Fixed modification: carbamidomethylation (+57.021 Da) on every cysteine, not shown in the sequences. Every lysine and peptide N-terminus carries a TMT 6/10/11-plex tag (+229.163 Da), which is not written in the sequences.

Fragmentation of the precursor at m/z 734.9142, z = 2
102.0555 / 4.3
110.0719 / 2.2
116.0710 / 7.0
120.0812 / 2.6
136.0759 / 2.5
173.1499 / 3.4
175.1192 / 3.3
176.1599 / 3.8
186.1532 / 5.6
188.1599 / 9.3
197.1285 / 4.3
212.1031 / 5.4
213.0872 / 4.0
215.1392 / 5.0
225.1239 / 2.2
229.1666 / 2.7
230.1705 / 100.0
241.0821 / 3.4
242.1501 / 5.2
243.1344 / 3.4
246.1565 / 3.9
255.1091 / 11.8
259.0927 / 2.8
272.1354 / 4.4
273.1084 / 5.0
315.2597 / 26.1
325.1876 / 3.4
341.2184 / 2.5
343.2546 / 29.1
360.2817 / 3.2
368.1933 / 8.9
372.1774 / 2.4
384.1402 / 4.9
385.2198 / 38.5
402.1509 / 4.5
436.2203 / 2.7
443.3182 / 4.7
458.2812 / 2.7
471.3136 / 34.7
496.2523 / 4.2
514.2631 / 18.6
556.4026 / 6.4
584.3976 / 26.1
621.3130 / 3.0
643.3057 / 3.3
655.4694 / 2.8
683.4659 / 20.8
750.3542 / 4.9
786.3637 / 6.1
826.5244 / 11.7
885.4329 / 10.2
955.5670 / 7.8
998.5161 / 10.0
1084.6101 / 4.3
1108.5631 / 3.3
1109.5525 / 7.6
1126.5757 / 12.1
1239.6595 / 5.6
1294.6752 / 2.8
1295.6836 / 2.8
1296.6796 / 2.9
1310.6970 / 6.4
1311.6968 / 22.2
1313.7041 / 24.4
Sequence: IQLLEEELD[Dehydrated]R (strong, 90%)
Mods: dehydration on D9
Monoisotopic mass: 1467.8136 Da
Mass error: +0.2 ppm
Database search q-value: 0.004
Protein: Tropomyosin alpha-4 chain (Tpm4, Q6IRU2)
Position in protein: 56-65
Species: Mus musculus
Stretches of unproven order: L4-E5
Ions assigned:
102.0555	immonium E
175.1192	y1
215.1392	internal LE-28
225.1239	internal LE-18
230.1705	whole tag
241.0821	internal EE-18
242.1501	internal QL
243.1344	internal LE
255.1091	y2-17
259.0927	internal EE
272.1354	y2
315.2597	a1
343.2546	b1
368.1933	y3-17
372.1774	internal LEE
385.2198	y3
443.3182	a2
471.3136	b2
496.2523	y4-18
514.2631	y4
556.4026	a3
584.3976	b3
643.3057	y5
826.5244	b5
885.4329	y7
955.5670	b6
998.5161	y8
1084.6101	b7
1108.5631	y9-18
1109.5525	y9-17
1126.5757	y9

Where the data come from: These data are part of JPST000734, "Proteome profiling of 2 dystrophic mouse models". This one is from Mus musculus. The sample: strain: C57BL/6 background; material: tibialis anterior muscle; health: mixed: healthy and Duchenne muscular dystrophy models; multiplexed genotypes: wild type, mdx, mdx52 (3 mice each); fraction: IEF fraction 29. Enzyme: trypsin. For these measurements the instrument was Q Exactive and fragmentation was done by HCD.